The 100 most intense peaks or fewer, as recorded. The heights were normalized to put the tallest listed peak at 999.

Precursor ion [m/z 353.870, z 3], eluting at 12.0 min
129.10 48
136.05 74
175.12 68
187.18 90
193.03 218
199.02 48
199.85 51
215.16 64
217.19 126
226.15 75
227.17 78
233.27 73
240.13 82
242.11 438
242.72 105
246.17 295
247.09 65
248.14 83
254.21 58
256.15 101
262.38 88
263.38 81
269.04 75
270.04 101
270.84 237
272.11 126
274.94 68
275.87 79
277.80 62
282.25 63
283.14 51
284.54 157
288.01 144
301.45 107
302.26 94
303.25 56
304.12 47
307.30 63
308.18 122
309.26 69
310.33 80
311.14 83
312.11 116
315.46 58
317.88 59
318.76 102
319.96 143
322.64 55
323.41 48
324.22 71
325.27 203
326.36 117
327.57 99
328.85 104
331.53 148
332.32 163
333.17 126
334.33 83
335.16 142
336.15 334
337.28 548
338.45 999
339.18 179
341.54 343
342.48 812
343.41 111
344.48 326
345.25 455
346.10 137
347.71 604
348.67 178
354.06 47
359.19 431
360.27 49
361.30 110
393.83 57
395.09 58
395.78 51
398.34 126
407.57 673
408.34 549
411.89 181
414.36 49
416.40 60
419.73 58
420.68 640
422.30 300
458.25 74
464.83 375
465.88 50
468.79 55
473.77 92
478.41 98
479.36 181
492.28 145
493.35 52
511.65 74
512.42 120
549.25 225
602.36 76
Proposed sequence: LRQLGMDVK
Probability: 98%
PTMs: none; Molecular formula: C45H82N14O13S; Calculated monoisotopic mass: 1058.5906 Da; Intensity explained: 14%; Species: Trypanosoma brucei; Measured neutral mass: 1058.588 Da; Residues whose order the peaks leave open: R2-Q3, V8-K9
Labelled peaks: 242.11: a2, 246.17: y2, 256.15: b4++, 361.30: y3, 398.34: b3, 407.57: b7++, 473.77: y8++, 492.28: y4, 549.25: y5

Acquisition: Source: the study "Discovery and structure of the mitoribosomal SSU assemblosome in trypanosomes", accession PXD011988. Derived from Trypanosoma brucei brucei TREU927. Conditions of this sample: strain: TREU927; material: affinity-purified mitoribosomal small subunit assembly intermediate. Digestion enzyme: trypsin. The instrument in this experiment was LTQ Orbitrap Elite. Fragment m/z values are accurate only to about 0.5.